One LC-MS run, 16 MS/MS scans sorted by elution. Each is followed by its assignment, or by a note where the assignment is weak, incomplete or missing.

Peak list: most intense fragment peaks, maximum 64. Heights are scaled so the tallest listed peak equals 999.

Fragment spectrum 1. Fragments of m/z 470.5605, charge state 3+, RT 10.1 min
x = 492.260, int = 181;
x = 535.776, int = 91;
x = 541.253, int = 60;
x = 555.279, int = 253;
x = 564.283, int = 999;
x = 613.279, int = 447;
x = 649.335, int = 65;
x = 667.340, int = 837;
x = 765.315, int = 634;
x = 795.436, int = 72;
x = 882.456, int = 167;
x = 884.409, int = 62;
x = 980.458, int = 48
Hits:
  AIGSTSKPQES(ph)PK, firm
Assigned peaks:
x = 492.260, int = 181, annotation = y9-H3PO4^2+;
x = 535.776, int = 91, annotation = y10-H3PO4^2+;
x = 541.253, int = 60, annotation = y9^2+;
x = 555.279, int = 253, annotation = ?;
x = 564.283, int = 999, annotation = y11-H3PO4^2+;
x = 613.279, int = 447, annotation = y11^2+;
x = 649.335, int = 65, annotation = ?;
x = 667.340, int = 837, annotation = y6-H3PO4;
x = 765.315, int = 634, annotation = y6;
x = 795.436, int = 72, annotation = y7-H3PO4;
x = 882.456, int = 167, annotation = y8-H3PO4;
x = 884.409, int = 62, annotation = ?;
x = 980.458, int = 48, annotation = y8

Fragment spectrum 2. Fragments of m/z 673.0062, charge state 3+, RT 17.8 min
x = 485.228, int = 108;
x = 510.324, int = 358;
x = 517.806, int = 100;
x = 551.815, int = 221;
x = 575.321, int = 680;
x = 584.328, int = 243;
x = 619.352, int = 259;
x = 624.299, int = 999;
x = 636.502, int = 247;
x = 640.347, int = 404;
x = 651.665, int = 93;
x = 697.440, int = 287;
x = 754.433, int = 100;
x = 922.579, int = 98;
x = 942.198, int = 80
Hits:
  RVGM(ox)ADANS(ph)PPKPLSKPR, tentative
Assigned peaks:
x = 485.228, int = 108, annotation = ?;
x = 510.324, int = 358, annotation = y9^2+;
x = 517.806, int = 100, annotation = ?;
x = 551.815, int = 221, annotation = ?;
x = 575.321, int = 680, annotation = ?;
x = 584.328, int = 243, annotation = ?;
x = 619.352, int = 259, annotation = ?;
x = 624.299, int = 999, annotation = ?;
x = 636.502, int = 247, annotation = ?;
x = 640.347, int = 404, annotation = p-H3PO4^3+;
x = 651.665, int = 93, annotation = ?;
x = 697.440, int = 287, annotation = y6;
x = 754.433, int = 100, annotation = ?;
x = 922.579, int = 98, annotation = y8;
x = 942.198, int = 80, annotation = ?

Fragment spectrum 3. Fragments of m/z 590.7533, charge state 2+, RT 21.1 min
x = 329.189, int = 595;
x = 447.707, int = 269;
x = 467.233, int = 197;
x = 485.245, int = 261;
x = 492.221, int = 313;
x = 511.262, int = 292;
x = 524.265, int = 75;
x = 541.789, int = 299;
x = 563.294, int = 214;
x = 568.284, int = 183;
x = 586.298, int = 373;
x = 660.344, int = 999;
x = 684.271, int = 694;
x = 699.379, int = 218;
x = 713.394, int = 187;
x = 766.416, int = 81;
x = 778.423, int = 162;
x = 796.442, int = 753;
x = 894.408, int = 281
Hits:
  GNDPLTSS(ph)PGR, good
  GNDPLTS(ph)SPGR, speculative
The doubt is over which residue is modified.
Assigned peaks under the best match:
x = 329.189, int = 595, annotation = y3;
x = 447.707, int = 269, annotation = y8^2+;
x = 467.233, int = 197, annotation = ?;
x = 485.245, int = 261, annotation = y5-H3PO4;
x = 492.221, int = 313, annotation = ?;
x = 511.262, int = 292, annotation = ?;
x = 524.265, int = 75, annotation = ?;
x = 541.789, int = 299, annotation = ?;
x = 563.294, int = 214, annotation = ?;
x = 568.284, int = 183, annotation = ?;
x = 586.298, int = 373, annotation = y6-H3PO4;
x = 660.344, int = 999, annotation = ?;
x = 684.271, int = 694, annotation = y6;
x = 699.379, int = 218, annotation = y7-H3PO4;
x = 713.394, int = 187, annotation = ?;
x = 766.416, int = 81, annotation = ?;
x = 778.423, int = 162, annotation = ?;
x = 796.442, int = 753, annotation = y8-H3PO4;
x = 894.408, int = 281, annotation = y8

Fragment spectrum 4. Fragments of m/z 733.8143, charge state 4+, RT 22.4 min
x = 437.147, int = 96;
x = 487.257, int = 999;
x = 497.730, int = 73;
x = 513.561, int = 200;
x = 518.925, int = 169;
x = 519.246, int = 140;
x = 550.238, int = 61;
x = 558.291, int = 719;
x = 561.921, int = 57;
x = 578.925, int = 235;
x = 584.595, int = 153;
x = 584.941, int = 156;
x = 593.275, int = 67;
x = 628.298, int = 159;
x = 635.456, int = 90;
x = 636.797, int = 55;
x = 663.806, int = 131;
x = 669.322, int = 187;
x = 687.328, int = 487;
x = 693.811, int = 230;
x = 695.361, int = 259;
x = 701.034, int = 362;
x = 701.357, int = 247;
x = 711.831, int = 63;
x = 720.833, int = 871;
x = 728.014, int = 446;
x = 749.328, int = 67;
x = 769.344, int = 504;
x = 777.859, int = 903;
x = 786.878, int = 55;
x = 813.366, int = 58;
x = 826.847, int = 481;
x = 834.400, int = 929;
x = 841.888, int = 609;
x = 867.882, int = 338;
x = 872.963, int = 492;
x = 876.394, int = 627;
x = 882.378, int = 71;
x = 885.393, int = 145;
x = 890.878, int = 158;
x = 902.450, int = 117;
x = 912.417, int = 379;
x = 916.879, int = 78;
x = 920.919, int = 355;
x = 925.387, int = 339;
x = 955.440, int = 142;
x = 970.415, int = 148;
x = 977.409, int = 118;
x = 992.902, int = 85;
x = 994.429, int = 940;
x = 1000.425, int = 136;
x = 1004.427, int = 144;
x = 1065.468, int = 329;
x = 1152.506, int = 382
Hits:
  S(ph)VEDVRPHHTDANNQSAC(cam)FEAPDQK, good
  SVEDVRPHHT(ph)DANNQSAC(cam)FEAPDQK, speculative
The doubt is over which residue is modified.
Assigned peaks under the best match:
x = 437.147, int = 96, annotation = C(cam)FE internal;
x = 487.257, int = 999, annotation = y4;
x = 497.730, int = 73, annotation = ?;
x = 513.561, int = 200, annotation = b13^3+;
x = 518.925, int = 169, annotation = ?;
x = 519.246, int = 140, annotation = ?;
x = 550.238, int = 61, annotation = ?;
x = 558.291, int = 719, annotation = y5;
x = 561.921, int = 57, annotation = ?;
x = 578.925, int = 235, annotation = ?;
x = 584.595, int = 153, annotation = ?;
x = 584.941, int = 156, annotation = ?;
x = 593.275, int = 67, annotation = ?;
x = 628.298, int = 159, annotation = b11-H3PO4^2+;
x = 635.456, int = 90, annotation = ?;
x = 636.797, int = 55, annotation = ?;
x = 663.806, int = 131, annotation = b12-H3PO4^2+;
x = 669.322, int = 187, annotation = y6-H2O;
x = 687.328, int = 487, annotation = y6;
x = 693.811, int = 230, annotation = ?;
x = 695.361, int = 259, annotation = ?;
x = 701.034, int = 362, annotation = ?;
x = 701.357, int = 247, annotation = ?;
x = 711.831, int = 63, annotation = ?;
x = 720.833, int = 871, annotation = b13-H3PO4^2+;
x = 728.014, int = 446, annotation = ?;
x = 749.328, int = 67, annotation = ?;
x = 769.344, int = 504, annotation = ?;
x = 777.859, int = 903, annotation = b14-H3PO4^2+;
x = 786.878, int = 55, annotation = ?;
x = 813.366, int = 58, annotation = ?;
x = 826.847, int = 481, annotation = b14^2+;
x = 834.400, int = 929, annotation = y7;
x = 841.888, int = 609, annotation = b15-H3PO4^2+;
x = 867.882, int = 338, annotation = ?;
x = 872.963, int = 492, annotation = ?;
x = 876.394, int = 627, annotation = ?;
x = 882.378, int = 71, annotation = ?;
x = 885.393, int = 145, annotation = b16-H3PO4^2+;
x = 890.878, int = 158, annotation = b15^2+;
x = 902.450, int = 117, annotation = b8-H3PO4;
x = 912.417, int = 379, annotation = ?;
x = 916.879, int = 78, annotation = ?;
x = 920.919, int = 355, annotation = b17-H3PO4^2+;
x = 925.387, int = 339, annotation = b16-H2O^2+;
x = 955.440, int = 142, annotation = ?;
x = 970.415, int = 148, annotation = ?;
x = 977.409, int = 118, annotation = y8-NH3;
x = 992.902, int = 85, annotation = ?;
x = 994.429, int = 940, annotation = y8;
x = 1000.425, int = 136, annotation = b8;
x = 1004.427, int = 144, annotation = ?;
x = 1065.468, int = 329, annotation = y9;
x = 1152.506, int = 382, annotation = y10

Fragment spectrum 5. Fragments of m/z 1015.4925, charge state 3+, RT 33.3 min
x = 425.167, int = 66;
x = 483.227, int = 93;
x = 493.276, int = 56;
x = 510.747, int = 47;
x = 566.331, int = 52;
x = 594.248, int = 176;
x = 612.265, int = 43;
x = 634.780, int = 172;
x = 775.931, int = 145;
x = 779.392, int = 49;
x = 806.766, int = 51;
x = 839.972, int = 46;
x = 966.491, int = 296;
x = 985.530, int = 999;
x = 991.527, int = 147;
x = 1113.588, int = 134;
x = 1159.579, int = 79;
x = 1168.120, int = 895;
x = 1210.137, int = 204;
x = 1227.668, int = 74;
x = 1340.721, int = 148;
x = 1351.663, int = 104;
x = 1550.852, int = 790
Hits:
  QTDPST(ph)PQQESSKPLGGIQPSSQTIQPK, tentative
  QTDPS(ph)TPQQESSKPLGGIQPSSQTIQPK, speculative
  QT(ph)DPSTPQQESSKPLGGIQPSSQTIQPK, speculative
The doubt is over which residue is modified.
Assigned peaks under the best match:
x = 425.167, int = 66, annotation = b4-NH3;
x = 483.227, int = 93, annotation = ?;
x = 493.276, int = 56, annotation = y9^2+;
x = 510.747, int = 47, annotation = ?;
x = 566.331, int = 52, annotation = PLGGIQ internal;
x = 594.248, int = 176, annotation = ?;
x = 612.265, int = 43, annotation = b6-H3PO4;
x = 634.780, int = 172, annotation = ?;
x = 775.931, int = 145, annotation = y15^2+;
x = 779.392, int = 49, annotation = ?;
x = 806.766, int = 51, annotation = ?;
x = 839.972, int = 46, annotation = y16^2+;
x = 966.491, int = 296, annotation = ?;
x = 985.530, int = 999, annotation = y9;
x = 991.527, int = 147, annotation = y19^2+;
x = 1113.588, int = 134, annotation = y10;
x = 1159.579, int = 79, annotation = ?;
x = 1168.120, int = 895, annotation = y22^2+;
x = 1210.137, int = 204, annotation = ?;
x = 1227.668, int = 74, annotation = ?;
x = 1340.721, int = 148, annotation = y13;
x = 1351.663, int = 104, annotation = ?;
x = 1550.852, int = 790, annotation = y15

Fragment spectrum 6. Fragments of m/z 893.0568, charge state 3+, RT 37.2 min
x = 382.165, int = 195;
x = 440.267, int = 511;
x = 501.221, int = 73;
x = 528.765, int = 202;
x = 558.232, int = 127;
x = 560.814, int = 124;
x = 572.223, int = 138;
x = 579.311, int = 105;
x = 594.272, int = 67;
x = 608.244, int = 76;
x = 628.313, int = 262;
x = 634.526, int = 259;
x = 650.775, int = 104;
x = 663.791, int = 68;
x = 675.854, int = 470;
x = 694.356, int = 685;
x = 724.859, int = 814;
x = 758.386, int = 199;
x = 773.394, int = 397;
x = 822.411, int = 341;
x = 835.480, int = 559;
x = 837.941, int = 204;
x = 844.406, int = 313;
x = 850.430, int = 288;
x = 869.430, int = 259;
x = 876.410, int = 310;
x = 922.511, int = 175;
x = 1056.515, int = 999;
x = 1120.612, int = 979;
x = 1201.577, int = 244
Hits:
  AS(ph)PGHS(ph)PHYFAASSPTSPNALPPAR, tentative
  ASPGHS(ph)PHYFAASS(ph)PTSPNALPPAR, speculative
  AS(ph)PGHSPHYFAASS(ph)PTSPNALPPAR, speculative
The doubt is over which residue is modified.
Assigned peaks under the best match:
x = 382.165, int = 195, annotation = ?;
x = 440.267, int = 511, annotation = y4;
x = 501.221, int = 73, annotation = ?;
x = 528.765, int = 202, annotation = ?;
x = 558.232, int = 127, annotation = ?;
x = 560.814, int = 124, annotation = y11^2+;
x = 572.223, int = 138, annotation = b10-H3PO4^2+;
x = 579.311, int = 105, annotation = ?;
x = 594.272, int = 67, annotation = ?;
x = 608.244, int = 76, annotation = ?;
x = 628.313, int = 262, annotation = ?;
x = 634.526, int = 259, annotation = ?;
x = 650.775, int = 104, annotation = ?;
x = 663.791, int = 68, annotation = ?;
x = 675.854, int = 470, annotation = ?;
x = 694.356, int = 685, annotation = ?;
x = 724.859, int = 814, annotation = ?;
x = 758.386, int = 199, annotation = ?;
x = 773.394, int = 397, annotation = ?;
x = 822.411, int = 341, annotation = ?;
x = 835.480, int = 559, annotation = y8;
x = 837.941, int = 204, annotation = ?;
x = 844.406, int = 313, annotation = ?;
x = 850.430, int = 288, annotation = ?;
x = 869.430, int = 259, annotation = ?;
x = 876.410, int = 310, annotation = ?;
x = 922.511, int = 175, annotation = y9;
x = 1056.515, int = 999, annotation = ?;
x = 1120.612, int = 979, annotation = y11;
x = 1201.577, int = 244, annotation = ?

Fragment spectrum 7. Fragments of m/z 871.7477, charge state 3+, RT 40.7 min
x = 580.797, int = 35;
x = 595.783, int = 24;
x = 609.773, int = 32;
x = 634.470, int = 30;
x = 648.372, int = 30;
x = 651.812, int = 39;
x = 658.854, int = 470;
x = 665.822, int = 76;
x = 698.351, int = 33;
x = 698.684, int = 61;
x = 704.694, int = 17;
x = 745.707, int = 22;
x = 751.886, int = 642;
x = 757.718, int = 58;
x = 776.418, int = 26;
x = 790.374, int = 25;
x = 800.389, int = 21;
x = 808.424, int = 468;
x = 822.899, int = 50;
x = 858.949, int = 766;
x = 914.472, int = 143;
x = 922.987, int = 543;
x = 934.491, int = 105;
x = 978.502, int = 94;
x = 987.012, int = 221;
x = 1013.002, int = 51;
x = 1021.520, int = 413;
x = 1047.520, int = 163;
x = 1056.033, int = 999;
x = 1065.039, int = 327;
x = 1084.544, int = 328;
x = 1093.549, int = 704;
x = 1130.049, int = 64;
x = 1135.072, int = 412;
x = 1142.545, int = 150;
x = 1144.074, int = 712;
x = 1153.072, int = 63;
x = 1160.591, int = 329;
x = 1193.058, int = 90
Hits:
  EVTGSS(ph)QQTLWRPEGTQSTATLR, good
  EVTGS(ph)SQQTLWRPEGTQSTATLR, speculative
The doubt is over which residue is modified.
Assigned peaks under the best match:
x = 580.797, int = 35, annotation = y11^2+;
x = 595.783, int = 24, annotation = ?;
x = 609.773, int = 32, annotation = ?;
x = 634.470, int = 30, annotation = ?;
x = 648.372, int = 30, annotation = y6;
x = 651.812, int = 39, annotation = ?;
x = 658.854, int = 470, annotation = y12^2+;
x = 665.822, int = 76, annotation = ?;
x = 698.351, int = 33, annotation = ?;
x = 698.684, int = 61, annotation = ?;
x = 704.694, int = 17, annotation = ?;
x = 745.707, int = 22, annotation = ?;
x = 751.886, int = 642, annotation = y13^2+;
x = 757.718, int = 58, annotation = ?;
x = 776.418, int = 26, annotation = y7;
x = 790.374, int = 25, annotation = ?;
x = 800.389, int = 21, annotation = ?;
x = 808.424, int = 468, annotation = y14^2+;
x = 822.899, int = 50, annotation = ?;
x = 858.949, int = 766, annotation = y15^2+;
x = 914.472, int = 143, annotation = y16-NH3^2+;
x = 922.987, int = 543, annotation = y16^2+;
x = 934.491, int = 105, annotation = y9;
x = 978.502, int = 94, annotation = y17-NH3^2+;
x = 987.012, int = 221, annotation = y17^2+;
x = 1013.002, int = 51, annotation = ?;
x = 1021.520, int = 413, annotation = y18-H3PO4^2+;
x = 1047.520, int = 163, annotation = ?;
x = 1056.033, int = 999, annotation = ?;
x = 1065.039, int = 327, annotation = y19-H3PO4^2+;
x = 1084.544, int = 328, annotation = ?;
x = 1093.549, int = 704, annotation = y20-H3PO4^2+;
x = 1130.049, int = 64, annotation = ?;
x = 1135.072, int = 412, annotation = ?;
x = 1142.545, int = 150, annotation = y20^2+;
x = 1144.074, int = 712, annotation = y21-H3PO4^2+;
x = 1153.072, int = 63, annotation = ?;
x = 1160.591, int = 329, annotation = y11;
x = 1193.058, int = 90, annotation = y21^2+

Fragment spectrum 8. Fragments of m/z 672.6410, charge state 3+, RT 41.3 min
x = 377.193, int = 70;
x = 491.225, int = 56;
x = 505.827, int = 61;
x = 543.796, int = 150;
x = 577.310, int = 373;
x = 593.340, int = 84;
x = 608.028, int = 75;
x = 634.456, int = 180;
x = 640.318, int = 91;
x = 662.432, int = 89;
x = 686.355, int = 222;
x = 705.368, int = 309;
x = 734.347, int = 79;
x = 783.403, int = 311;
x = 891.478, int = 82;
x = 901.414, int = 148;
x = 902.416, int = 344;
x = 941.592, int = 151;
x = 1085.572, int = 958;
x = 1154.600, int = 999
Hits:
  MSMTGAGKS(ph)PPSVQSLAMR, tentative
  MS(ph)MTGAGKSPPSVQSLAMR, speculative
  MSMT(ph)GAGKSPPSVQSLAMR, speculative
The doubt is over which residue is modified.
Assigned peaks under the best match:
x = 377.193, int = 70, annotation = y3;
x = 491.225, int = 56, annotation = ?;
x = 505.827, int = 61, annotation = ?;
x = 543.796, int = 150, annotation = ?;
x = 577.310, int = 373, annotation = y5;
x = 593.340, int = 84, annotation = ?;
x = 608.028, int = 75, annotation = ?;
x = 634.456, int = 180, annotation = ?;
x = 640.318, int = 91, annotation = ?;
x = 662.432, int = 89, annotation = ?;
x = 686.355, int = 222, annotation = ?;
x = 705.368, int = 309, annotation = y6;
x = 734.347, int = 79, annotation = ?;
x = 783.403, int = 311, annotation = ?;
x = 891.478, int = 82, annotation = ?;
x = 901.414, int = 148, annotation = ?;
x = 902.416, int = 344, annotation = ?;
x = 941.592, int = 151, annotation = ?;
x = 1085.572, int = 958, annotation = y10;
x = 1154.600, int = 999, annotation = y11-H3PO4

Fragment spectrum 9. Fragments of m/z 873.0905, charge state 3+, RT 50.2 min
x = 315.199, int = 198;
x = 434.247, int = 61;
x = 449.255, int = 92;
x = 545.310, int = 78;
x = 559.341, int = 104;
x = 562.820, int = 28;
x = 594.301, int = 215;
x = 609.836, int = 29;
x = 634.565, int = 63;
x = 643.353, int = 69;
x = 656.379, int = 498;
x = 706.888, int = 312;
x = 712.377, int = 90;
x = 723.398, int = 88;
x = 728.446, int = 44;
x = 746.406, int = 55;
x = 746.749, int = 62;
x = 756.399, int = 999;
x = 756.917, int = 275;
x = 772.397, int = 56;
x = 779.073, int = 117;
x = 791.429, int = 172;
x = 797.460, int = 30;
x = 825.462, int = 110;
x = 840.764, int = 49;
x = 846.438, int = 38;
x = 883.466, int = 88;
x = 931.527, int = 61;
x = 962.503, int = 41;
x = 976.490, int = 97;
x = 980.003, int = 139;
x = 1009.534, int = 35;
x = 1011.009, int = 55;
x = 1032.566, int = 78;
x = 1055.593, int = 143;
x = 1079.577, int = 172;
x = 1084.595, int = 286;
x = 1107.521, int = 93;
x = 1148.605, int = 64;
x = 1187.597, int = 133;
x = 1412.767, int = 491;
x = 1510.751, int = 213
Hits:
  S(ph)PSPPLPTHIPPEPPRT(ph)PPFPAK, tentative
  SPS(ph)PPLPTHIPPEPPRT(ph)PPFPAK, speculative
The doubt is over which residue is modified.
Assigned peaks under the best match:
x = 315.199, int = 198, annotation = y3;
x = 434.247, int = 61, annotation = ?;
x = 449.255, int = 92, annotation = ?;
x = 545.310, int = 78, annotation = y10-H3PO4^2+;
x = 559.341, int = 104, annotation = ?;
x = 562.820, int = 28, annotation = ?;
x = 594.301, int = 215, annotation = y10^2+;
x = 609.836, int = 29, annotation = y11-H3PO4^2+;
x = 634.565, int = 63, annotation = ?;
x = 643.353, int = 69, annotation = PPLPTH internal;
x = 656.379, int = 498, annotation = y6;
x = 706.888, int = 312, annotation = y13-H3PO4^2+;
x = 712.377, int = 90, annotation = ?;
x = 723.398, int = 88, annotation = ?;
x = 728.446, int = 44, annotation = ?;
x = 746.406, int = 55, annotation = ?;
x = 746.749, int = 62, annotation = ?;
x = 756.399, int = 999, annotation = ?;
x = 756.917, int = 275, annotation = ?;
x = 772.397, int = 56, annotation = ?;
x = 779.073, int = 117, annotation = ?;
x = 791.429, int = 172, annotation = ?;
x = 797.460, int = 30, annotation = ?;
x = 825.462, int = 110, annotation = ?;
x = 840.764, int = 49, annotation = ?;
x = 846.438, int = 38, annotation = ?;
x = 883.466, int = 88, annotation = ?;
x = 931.527, int = 61, annotation = ?;
x = 962.503, int = 41, annotation = ?;
x = 976.490, int = 97, annotation = ?;
x = 980.003, int = 139, annotation = y17^2+;
x = 1009.534, int = 35, annotation = b10-H3PO4;
x = 1011.009, int = 55, annotation = ?;
x = 1032.566, int = 78, annotation = ?;
x = 1055.593, int = 143, annotation = ?;
x = 1079.577, int = 172, annotation = ?;
x = 1084.595, int = 286, annotation = y20-H3PO4^2+;
x = 1107.521, int = 93, annotation = b10;
x = 1148.605, int = 64, annotation = ?;
x = 1187.597, int = 133, annotation = y10;
x = 1412.767, int = 491, annotation = y13-H3PO4;
x = 1510.751, int = 213, annotation = y13

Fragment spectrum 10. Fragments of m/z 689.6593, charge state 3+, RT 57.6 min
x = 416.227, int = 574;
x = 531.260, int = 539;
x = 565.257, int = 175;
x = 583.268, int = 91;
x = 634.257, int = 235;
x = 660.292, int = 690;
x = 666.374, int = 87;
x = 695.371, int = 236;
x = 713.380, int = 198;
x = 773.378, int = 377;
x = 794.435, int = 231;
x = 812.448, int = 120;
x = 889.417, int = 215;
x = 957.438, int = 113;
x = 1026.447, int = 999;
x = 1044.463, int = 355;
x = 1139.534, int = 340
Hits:
  QQLETLVLSS(ph)DLEDGSPR, fair
  QQLETLVLS(ph)SDLEDGSPR, speculative
The doubt is over which residue is modified.
Assigned peaks under the best match:
x = 416.227, int = 574, annotation = y4;
x = 531.260, int = 539, annotation = ?;
x = 565.257, int = 175, annotation = ?;
x = 583.268, int = 91, annotation = b5-NH3;
x = 634.257, int = 235, annotation = ?;
x = 660.292, int = 690, annotation = y6;
x = 666.374, int = 87, annotation = ?;
x = 695.371, int = 236, annotation = b6-H2O;
x = 713.380, int = 198, annotation = b6;
x = 773.378, int = 377, annotation = y7;
x = 794.435, int = 231, annotation = b7-H2O;
x = 812.448, int = 120, annotation = b7;
x = 889.417, int = 215, annotation = ?;
x = 957.438, int = 113, annotation = ?;
x = 1026.447, int = 999, annotation = ?;
x = 1044.463, int = 355, annotation = y10-H3PO4;
x = 1139.534, int = 340, annotation = ?

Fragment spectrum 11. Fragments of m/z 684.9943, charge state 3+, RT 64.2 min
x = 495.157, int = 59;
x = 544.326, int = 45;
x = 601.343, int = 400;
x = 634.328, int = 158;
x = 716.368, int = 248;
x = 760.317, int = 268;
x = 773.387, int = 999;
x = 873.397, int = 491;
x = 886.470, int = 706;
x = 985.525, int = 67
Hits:
  S(ph)PTFSEELPVLGDGQQLR, fair
  SPTFS(ph)EELPVLGDGQQLR, speculative
  SPT(ph)FSEELPVLGDGQQLR, speculative
The doubt is over which residue is modified.
Assigned peaks under the best match:
x = 495.157, int = 59, annotation = b4-H2O;
x = 544.326, int = 45, annotation = y4;
x = 601.343, int = 400, annotation = y5;
x = 634.328, int = 158, annotation = ?;
x = 716.368, int = 248, annotation = y6;
x = 760.317, int = 268, annotation = b7-H3PO4;
x = 773.387, int = 999, annotation = y7;
x = 873.397, int = 491, annotation = b8-H3PO4;
x = 886.470, int = 706, annotation = y8;
x = 985.525, int = 67, annotation = y9

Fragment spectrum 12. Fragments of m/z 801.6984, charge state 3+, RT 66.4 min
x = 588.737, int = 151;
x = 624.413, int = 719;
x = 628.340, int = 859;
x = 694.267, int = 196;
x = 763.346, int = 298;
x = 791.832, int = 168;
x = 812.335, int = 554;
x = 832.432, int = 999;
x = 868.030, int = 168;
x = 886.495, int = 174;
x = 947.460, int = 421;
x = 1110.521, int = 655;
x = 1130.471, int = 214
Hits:
  SLS(ph)PVFNHTMVYDGFGPADLR, tentative
  S(ph)LSPVFNHTMVYDGFGPADLR, speculative
  SLSPVFNHT(ph)MVYDGFGPADLR, speculative
The doubt is over which residue is modified.
Assigned peaks under the best match:
x = 588.737, int = 151, annotation = ?;
x = 624.413, int = 719, annotation = ?;
x = 628.340, int = 859, annotation = y6;
x = 694.267, int = 196, annotation = ?;
x = 763.346, int = 298, annotation = ?;
x = 791.832, int = 168, annotation = ?;
x = 812.335, int = 554, annotation = ?;
x = 832.432, int = 999, annotation = y8;
x = 868.030, int = 168, annotation = ?;
x = 886.495, int = 174, annotation = ?;
x = 947.460, int = 421, annotation = y9;
x = 1110.521, int = 655, annotation = y10;
x = 1130.471, int = 214, annotation = ?

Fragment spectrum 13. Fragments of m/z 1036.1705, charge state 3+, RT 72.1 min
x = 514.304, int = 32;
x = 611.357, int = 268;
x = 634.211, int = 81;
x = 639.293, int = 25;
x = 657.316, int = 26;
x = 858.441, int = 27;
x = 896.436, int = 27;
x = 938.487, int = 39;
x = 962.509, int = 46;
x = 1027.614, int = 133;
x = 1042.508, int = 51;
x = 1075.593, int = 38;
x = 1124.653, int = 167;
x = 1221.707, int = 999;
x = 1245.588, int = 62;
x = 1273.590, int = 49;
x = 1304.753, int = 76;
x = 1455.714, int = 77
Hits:
  DMS(ph)PLSETEMALGKDVTPPPETEVVLIK, speculative
  DMSPLSETEMALGKDVT(ph)PPPETEVVLIK, speculative
  DMSPLS(ph)ETEMALGKDVTPPPETEVVLIK, speculative
The doubt is over which residue is modified.
Assigned peaks under the best match:
x = 514.304, int = 32, annotation = y9^2+;
x = 611.357, int = 268, annotation = y11^2+;
x = 634.211, int = 81, annotation = ?;
x = 639.293, int = 25, annotation = ?;
x = 657.316, int = 26, annotation = ?;
x = 858.441, int = 27, annotation = ?;
x = 896.436, int = 27, annotation = ?;
x = 938.487, int = 39, annotation = ?;
x = 962.509, int = 46, annotation = ?;
x = 1027.614, int = 133, annotation = ?;
x = 1042.508, int = 51, annotation = ?;
x = 1075.593, int = 38, annotation = ?;
x = 1124.653, int = 167, annotation = y10;
x = 1221.707, int = 999, annotation = y11;
x = 1245.588, int = 62, annotation = ?;
x = 1273.590, int = 49, annotation = ?;
x = 1304.753, int = 76, annotation = y12-H2O;
x = 1455.714, int = 77, annotation = ?

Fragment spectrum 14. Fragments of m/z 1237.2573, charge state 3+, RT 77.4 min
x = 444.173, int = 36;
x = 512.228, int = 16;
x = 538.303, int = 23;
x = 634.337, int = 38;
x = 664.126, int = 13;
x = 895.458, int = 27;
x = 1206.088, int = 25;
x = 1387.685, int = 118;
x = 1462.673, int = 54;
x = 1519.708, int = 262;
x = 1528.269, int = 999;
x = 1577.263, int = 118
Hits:
  AQDEIPALSVSRPQTGLS(ph)FLGPEPEDLEDLYSR, tentative
  AQDEIPALSVSRPQT(ph)GLSFLGPEPEDLEDLYSR, speculative
  AQDEIPALS(ph)VSRPQTGLSFLGPEPEDLEDLYSR, speculative
  AQDEIPALSVS(ph)RPQTGLSFLGPEPEDLEDLYSR, speculative
The doubt is over which residue is modified.
Assigned peaks under the best match:
x = 444.173, int = 36, annotation = b4;
x = 512.228, int = 16, annotation = ?;
x = 538.303, int = 23, annotation = y4;
x = 634.337, int = 38, annotation = b12^2+;
x = 664.126, int = 13, annotation = ?;
x = 895.458, int = 27, annotation = y7;
x = 1206.088, int = 25, annotation = ?;
x = 1387.685, int = 118, annotation = y25-H3PO4^2+;
x = 1462.673, int = 54, annotation = y12;
x = 1519.708, int = 262, annotation = y13;
x = 1528.269, int = 999, annotation = y28-H3PO4^2+;
x = 1577.263, int = 118, annotation = y28^2+

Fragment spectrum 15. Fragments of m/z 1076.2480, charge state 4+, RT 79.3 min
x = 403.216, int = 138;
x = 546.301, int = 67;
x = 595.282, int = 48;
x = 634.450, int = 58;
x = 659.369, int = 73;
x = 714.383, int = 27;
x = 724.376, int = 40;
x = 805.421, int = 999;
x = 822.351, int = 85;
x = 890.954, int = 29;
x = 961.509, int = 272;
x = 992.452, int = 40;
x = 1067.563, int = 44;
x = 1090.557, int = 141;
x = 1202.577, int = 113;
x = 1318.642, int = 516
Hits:
  SVPTFTVIPEGPRS(ph)PS(ph)PLM(ox)VVDNEEEPMEGVPLEQYR, speculative
  S(ph)VPTFTVIPEGPRSPS(ph)PLM(ox)VVDNEEEPMEGVPLEQYR, speculative
  S(ph)VPTFTVIPEGPRS(ph)PSPLM(ox)VVDNEEEPMEGVPLEQYR, speculative
The doubt is over which residue is modified.
Assigned peaks under the best match:
x = 403.216, int = 138, annotation = y6^2+;
x = 546.301, int = 67, annotation = ?;
x = 595.282, int = 48, annotation = y4;
x = 634.450, int = 58, annotation = ?;
x = 659.369, int = 73, annotation = ?;
x = 714.383, int = 27, annotation = b7-H2O;
x = 724.376, int = 40, annotation = ?;
x = 805.421, int = 999, annotation = y6;
x = 822.351, int = 85, annotation = ?;
x = 890.954, int = 29, annotation = ?;
x = 961.509, int = 272, annotation = y8;
x = 992.452, int = 40, annotation = ?;
x = 1067.563, int = 44, annotation = ?;
x = 1090.557, int = 141, annotation = y9;
x = 1202.577, int = 113, annotation = ?;
x = 1318.642, int = 516, annotation = y11

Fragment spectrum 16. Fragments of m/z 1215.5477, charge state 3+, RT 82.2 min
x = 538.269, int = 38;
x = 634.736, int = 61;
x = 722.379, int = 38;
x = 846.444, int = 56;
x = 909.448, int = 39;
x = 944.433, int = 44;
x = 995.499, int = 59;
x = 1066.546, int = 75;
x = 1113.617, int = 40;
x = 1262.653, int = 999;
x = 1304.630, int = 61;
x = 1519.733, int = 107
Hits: no reliable match

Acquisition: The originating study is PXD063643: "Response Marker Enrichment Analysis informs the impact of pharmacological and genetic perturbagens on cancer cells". Sample from Homo sapiens. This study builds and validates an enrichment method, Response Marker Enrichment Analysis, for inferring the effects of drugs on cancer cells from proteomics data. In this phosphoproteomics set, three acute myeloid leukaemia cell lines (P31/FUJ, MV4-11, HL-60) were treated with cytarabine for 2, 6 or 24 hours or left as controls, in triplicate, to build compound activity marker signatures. The sample: strain: HL-60; material: acute myeloid leukaemia cell line cells; health: acute myeloid leukaemia; extract: phosphopeptide enrichment (TiO2). The digest was prepared with trypsin. What were the spectra measured on? Q Exactive.